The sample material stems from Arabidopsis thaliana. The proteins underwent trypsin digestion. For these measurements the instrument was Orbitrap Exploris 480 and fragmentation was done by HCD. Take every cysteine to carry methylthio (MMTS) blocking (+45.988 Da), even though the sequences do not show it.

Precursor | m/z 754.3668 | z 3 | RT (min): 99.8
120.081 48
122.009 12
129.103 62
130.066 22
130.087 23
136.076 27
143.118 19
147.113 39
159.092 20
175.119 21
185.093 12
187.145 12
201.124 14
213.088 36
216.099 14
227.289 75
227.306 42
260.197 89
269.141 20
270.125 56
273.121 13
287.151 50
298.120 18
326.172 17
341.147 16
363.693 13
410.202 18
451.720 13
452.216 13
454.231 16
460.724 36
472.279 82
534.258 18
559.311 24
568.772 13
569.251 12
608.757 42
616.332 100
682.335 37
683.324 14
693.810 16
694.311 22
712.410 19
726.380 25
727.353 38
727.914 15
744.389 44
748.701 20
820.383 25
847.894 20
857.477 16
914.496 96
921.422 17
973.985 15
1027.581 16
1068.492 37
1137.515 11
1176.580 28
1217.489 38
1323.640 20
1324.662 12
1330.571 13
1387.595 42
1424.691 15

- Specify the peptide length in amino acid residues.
  Number of residues: 20.

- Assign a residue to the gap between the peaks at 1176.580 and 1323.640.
  The gap amounts to 147.060; the matching residue is phenylalanine (F) at residue mass 147.068.

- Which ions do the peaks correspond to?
  120.081: immonium F; 129.103: y1-H2O; 130.087: y1-NH3; 147.113: y1; 159.092: immonium W; 185.093: internal-SP; 213.088: internal-PD; 216.099: internal-SQ; 260.197: y2; 273.121: internal-GSQ; 287.151: a2; 298.120: b2-NH3; 326.172: internal-PDL; 363.693: y7-H2O++; 410.202: b7-H2O++; 460.724: b8-H2O++; 472.279: y4; 534.258: b9-H2O++; 559.311: y5; 569.251: b5-H2O; 608.757: b10-H2O++; 616.332: y6; 682.335: b6-H2O; 683.324: b6-NH3; 693.810: b12-H2O++; 694.311: b12-H2O++ 13C; 726.380: y7-H2O; 744.389: y7; 748.701: precursor-NH3+++; 820.383: b7-NH3; 857.477: y8; 914.496: y9; 921.422: b8-NH3; 973.985: y18++; 1027.581: y10; 1068.492: b9-NH3; 1176.580: y11; 1217.489: b10-NH3; 1323.640: y12; 1330.571: b11-NH3; 1387.595: b12-NH3; 1424.691: y13

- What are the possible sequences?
  QWGSQLHTFCIGLQGSPDLK
Certainty: confident
Runners-up: none in contention

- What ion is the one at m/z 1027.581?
  Peak at m/z 1027.581, assigned y10: the last 10 residues (IGLQGSPDLK), charge 1+.